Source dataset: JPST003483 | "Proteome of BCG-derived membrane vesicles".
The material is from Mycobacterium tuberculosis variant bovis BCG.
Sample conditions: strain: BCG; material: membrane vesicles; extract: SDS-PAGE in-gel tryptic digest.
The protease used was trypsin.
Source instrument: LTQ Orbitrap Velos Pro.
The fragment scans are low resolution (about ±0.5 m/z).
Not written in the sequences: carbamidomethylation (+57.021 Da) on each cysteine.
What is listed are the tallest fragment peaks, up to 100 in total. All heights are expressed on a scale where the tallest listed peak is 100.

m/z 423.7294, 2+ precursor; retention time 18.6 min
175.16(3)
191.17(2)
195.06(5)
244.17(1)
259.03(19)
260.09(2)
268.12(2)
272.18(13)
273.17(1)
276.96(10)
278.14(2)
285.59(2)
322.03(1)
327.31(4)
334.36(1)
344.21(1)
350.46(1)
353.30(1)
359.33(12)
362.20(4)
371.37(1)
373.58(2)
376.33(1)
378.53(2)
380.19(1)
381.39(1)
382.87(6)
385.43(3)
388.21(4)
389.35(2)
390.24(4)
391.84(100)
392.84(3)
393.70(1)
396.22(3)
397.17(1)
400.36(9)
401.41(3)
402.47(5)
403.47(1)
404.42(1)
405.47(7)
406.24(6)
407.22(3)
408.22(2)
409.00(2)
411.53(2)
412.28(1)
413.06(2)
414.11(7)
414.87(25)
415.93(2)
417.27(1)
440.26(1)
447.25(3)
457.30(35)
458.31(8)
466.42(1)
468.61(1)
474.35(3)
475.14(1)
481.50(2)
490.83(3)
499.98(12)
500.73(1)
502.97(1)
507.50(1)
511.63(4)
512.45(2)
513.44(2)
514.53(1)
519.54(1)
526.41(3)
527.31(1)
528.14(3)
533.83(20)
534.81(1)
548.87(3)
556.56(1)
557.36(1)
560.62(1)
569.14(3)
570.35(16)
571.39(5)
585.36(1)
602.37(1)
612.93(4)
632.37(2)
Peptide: EFIGQPR (confident, 99%)
Modifications: none
Formula: C38H59N11O11
Calculated monoisotopic mass: 845.4396 Da
Precursor error: +5.5 ppm
Backbone bonds with an ion: 6 of 6
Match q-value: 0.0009
Species: Mycobacterium tuberculosis
Interpreted peaks:
175.16 → y1
259.03 → b2-H2O
272.18 → y2
359.33 → y6++
362.20 → a3
390.24 → b3
400.36 → y3
401.41 → y3 13C
414.87 → prec-H2O++
447.25 → b4
457.30 → y4
458.31 → y4 13C
570.35 → y5
571.39 → y5 13C